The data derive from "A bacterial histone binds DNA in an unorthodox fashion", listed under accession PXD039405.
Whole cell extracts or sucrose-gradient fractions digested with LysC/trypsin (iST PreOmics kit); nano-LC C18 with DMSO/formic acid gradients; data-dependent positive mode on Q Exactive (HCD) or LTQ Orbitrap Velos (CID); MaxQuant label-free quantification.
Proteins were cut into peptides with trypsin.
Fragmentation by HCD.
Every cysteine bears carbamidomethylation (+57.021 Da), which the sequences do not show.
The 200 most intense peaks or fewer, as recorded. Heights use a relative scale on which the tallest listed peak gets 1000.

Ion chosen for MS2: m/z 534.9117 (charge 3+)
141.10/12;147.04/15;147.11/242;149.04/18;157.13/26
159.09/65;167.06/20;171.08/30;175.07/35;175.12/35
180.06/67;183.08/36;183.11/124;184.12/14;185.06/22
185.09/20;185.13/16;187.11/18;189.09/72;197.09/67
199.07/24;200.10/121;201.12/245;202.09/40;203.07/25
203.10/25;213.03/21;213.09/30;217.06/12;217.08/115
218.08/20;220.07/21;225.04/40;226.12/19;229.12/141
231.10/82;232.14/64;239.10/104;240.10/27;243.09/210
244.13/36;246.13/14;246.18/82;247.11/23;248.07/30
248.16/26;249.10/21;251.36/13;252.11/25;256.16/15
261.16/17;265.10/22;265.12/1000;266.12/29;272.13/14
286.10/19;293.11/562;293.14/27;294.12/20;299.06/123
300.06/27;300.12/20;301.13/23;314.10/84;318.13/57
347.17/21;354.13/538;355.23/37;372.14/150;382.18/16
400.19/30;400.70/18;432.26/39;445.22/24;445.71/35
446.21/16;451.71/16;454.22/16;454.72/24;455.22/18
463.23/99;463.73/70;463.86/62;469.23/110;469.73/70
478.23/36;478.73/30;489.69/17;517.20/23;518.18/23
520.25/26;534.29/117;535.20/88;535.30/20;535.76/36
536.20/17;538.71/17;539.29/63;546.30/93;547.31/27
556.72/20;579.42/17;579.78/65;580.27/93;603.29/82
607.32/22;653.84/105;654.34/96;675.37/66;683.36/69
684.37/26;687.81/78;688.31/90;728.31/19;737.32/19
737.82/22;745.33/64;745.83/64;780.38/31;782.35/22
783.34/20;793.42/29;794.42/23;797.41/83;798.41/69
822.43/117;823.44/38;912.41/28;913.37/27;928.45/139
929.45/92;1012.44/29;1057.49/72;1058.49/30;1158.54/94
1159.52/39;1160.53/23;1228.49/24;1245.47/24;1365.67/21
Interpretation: LDSETEMNHNWVK
Conf.: confident
Other possibilities: none in contention
Modified residues: none
Matched intensity: 24%
Protein's organism: Bdellovibrio bacteriovorus
Observed mass: 1601.713 Da
Order taken from the database: S3-E4
Fragment matches: a2 201.12, y1 147.11, b2 229.12, y7 928.45, y9 1158.54, y4 546.30, y7+i 929.45, y11²⁺+i 688.31, y6 797.41, y2 246.18, y11²⁺ 687.81, y8 1057.49, y6+i 798.41, y5 683.36, immonium W 159.09, y9²⁺ 579.78, y12²⁺ 745.33, y12²⁺+i 745.83, internal-SET 318.13, y3 432.26, y6-NH3 780.38, y8+i 1058.49, y4+i 547.31, y8-H2O²⁺ 520.25, y5+i 684.37, internal-SET-H2O 300.12